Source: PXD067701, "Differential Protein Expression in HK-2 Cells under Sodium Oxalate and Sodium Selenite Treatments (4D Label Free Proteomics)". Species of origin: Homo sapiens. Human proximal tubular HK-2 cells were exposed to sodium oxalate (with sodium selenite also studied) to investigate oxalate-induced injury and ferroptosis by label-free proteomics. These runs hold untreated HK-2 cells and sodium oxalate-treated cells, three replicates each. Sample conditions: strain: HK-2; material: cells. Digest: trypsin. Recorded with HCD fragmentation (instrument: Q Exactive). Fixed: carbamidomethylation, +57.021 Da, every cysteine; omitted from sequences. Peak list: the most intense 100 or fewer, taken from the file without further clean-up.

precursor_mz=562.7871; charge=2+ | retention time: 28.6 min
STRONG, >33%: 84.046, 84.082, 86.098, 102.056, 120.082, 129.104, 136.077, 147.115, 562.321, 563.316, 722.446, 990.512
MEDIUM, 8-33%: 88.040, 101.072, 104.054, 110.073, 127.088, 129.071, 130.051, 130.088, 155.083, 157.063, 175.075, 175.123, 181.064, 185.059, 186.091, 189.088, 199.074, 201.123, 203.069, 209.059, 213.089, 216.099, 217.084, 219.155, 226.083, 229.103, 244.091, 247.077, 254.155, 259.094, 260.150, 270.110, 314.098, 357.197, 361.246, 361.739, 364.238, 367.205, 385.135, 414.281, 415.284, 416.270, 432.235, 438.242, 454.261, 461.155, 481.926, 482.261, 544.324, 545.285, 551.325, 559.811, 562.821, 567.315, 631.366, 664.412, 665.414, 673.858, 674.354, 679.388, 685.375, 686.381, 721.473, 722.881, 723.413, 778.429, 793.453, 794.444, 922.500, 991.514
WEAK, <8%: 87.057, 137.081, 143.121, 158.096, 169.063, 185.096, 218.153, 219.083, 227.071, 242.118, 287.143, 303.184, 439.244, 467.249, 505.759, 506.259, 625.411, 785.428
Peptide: DSEEILAGYK (prob. 99%)
Mods: none
Mass error: +17.7 ppm
Share of listed intensity explained: 36%
Bond coverage: 7 of 9
Species: Homo sapiens
Observed mass: 1123.560 Da
Specificity: one end was not made by the enzyme
Peak identities:
L/I immonium: 86.098
y1-H2O: 129.104
Y immonium: 136.077
K-NH3 immonium: 84.082
E-H2O immonium: 84.046
E immonium: 102.056
y1: 147.115
y7: 793.453
a2: 175.075
y5: 551.325
y4: 438.242
y6: 664.412
b2: 203.069
b3-H2O: 314.098
y1-NH3: 130.088
y3: 367.205
y8: 922.500
a1: 88.040
b2-H2O: 185.059
b4: 461.155
y6 13C: 665.414
Y immonium 13C: 137.081
y4 13C: 439.244